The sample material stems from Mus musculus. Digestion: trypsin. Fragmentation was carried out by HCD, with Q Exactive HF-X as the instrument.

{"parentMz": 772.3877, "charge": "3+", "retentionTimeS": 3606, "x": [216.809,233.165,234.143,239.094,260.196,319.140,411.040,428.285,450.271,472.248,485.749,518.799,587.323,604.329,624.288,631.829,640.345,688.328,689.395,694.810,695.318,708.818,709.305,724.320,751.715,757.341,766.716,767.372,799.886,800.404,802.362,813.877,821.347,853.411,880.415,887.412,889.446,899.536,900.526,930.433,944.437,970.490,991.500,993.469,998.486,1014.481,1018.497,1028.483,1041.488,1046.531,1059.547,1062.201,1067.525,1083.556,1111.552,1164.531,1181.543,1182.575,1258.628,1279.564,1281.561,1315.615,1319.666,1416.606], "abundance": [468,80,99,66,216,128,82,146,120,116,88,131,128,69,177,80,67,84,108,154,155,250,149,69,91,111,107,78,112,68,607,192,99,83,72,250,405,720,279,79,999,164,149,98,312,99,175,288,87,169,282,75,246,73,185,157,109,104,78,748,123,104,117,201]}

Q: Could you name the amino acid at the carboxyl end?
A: Lysine (K)

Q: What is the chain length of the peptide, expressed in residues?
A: 19 amino acid residues.

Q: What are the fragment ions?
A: 260.196 [y2 +IK] | 428.285 [y4 +PA] | 689.395 [y6 +FN] | 899.536 [y8 +PI] | 450.271 [y8++] | 518.799 [y9++ +H] | 821.347 [b6] | 1164.531 [b9 +TLE] | 1279.564 [b10 +D] | 1416.606 [b11 +H] | 708.818 [b11++] | 757.341 [b12++ +P] | 813.877 [b13++ +I] | 887.412 [b14++ +F] | 944.437 [b15++ +N] | 1028.483 [b17++ +PA] | 631.829 [y11-H2O++] | 766.716 [precursor-NH3+++] | 640.345 [internal PIFNPA]

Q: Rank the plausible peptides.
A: FQREMETLEDHPIFNPAIK (99%)

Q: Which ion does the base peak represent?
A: The peak at m/z 944.437 belongs to b15++, i.e. the first 15 residues (FQREMETLEDHPIFN), charge 2+.

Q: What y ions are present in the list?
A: y2, y4, y6, y8 and y9.

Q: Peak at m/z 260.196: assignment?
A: m/z 260.196 is y2: the last 2 residues (IK), charge 1+.

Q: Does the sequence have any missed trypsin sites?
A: 1 left uncut: after R3.